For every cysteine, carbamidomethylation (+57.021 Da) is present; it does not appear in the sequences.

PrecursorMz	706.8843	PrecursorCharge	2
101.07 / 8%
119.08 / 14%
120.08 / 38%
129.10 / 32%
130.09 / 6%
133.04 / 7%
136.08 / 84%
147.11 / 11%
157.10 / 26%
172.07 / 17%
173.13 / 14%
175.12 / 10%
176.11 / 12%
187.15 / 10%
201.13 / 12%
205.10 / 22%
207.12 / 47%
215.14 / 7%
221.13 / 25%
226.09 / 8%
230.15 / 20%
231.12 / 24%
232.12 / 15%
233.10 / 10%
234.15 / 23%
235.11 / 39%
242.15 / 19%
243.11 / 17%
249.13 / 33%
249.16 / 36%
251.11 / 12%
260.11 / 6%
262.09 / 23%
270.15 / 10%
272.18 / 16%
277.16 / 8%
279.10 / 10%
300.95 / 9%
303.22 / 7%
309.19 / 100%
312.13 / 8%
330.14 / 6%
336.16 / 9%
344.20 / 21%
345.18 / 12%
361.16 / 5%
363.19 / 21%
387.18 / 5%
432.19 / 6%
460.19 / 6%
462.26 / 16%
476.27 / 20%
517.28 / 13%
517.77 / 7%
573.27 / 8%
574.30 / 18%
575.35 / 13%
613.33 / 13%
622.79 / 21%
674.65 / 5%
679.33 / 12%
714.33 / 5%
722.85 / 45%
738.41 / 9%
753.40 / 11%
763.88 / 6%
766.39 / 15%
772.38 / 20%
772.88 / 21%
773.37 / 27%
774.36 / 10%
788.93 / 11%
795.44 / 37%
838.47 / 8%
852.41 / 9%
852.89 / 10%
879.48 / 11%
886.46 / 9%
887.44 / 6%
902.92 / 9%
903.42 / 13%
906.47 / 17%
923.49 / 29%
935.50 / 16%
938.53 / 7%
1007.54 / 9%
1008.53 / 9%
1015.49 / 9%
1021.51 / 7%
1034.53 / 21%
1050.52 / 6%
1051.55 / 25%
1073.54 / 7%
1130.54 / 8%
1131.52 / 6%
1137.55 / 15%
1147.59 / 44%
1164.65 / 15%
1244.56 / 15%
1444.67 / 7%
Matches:
1. FTIQQGYLVESK (0.99)
Molecular formula: C65H101N15O20 | Calculated mass: 1411.7347 Da | Intensity explained: 33% | Backbone bonds with an ion: 10 of 11 | Protein: Transcriptional regulator CtsR (RAK27_12120, A0AAW9JRM4) | Protein positions: 50-61 | Species: Carnobacterium maltaromaticum
Marked peaks: y1+ 147.11, y2+ 234.15, y3+ 363.19, y4+ 462.26, y5+ 575.35, y6+ 738.41, y7+ 795.44, y8+ 923.49, y9+ 1051.55, y10+ 1164.65, b2+ 249.13, y1-H2O+ 129.10, y1-NH3+ 130.09, y3-H2O+ 345.18, y8-NH3+ 906.47, y9-NH3+ 1034.53, y9-H2O++ 517.28, y9-NH3++ 517.77, b2-H2O+ 231.12, b3-H2O+ 344.20, a2+ 221.13, Q immonium 101.07, F immonium 120.08, Y immonium 136.08

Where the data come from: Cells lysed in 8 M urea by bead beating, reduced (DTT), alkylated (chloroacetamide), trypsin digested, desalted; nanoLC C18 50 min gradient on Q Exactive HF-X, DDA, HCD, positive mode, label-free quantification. Experimental condition: material: bacterial cells; medium: meat simulation medium; time: exponential growth phase. Protease: trypsin. MS2 spectra: HCD, acquired on Q Exactive HF-X.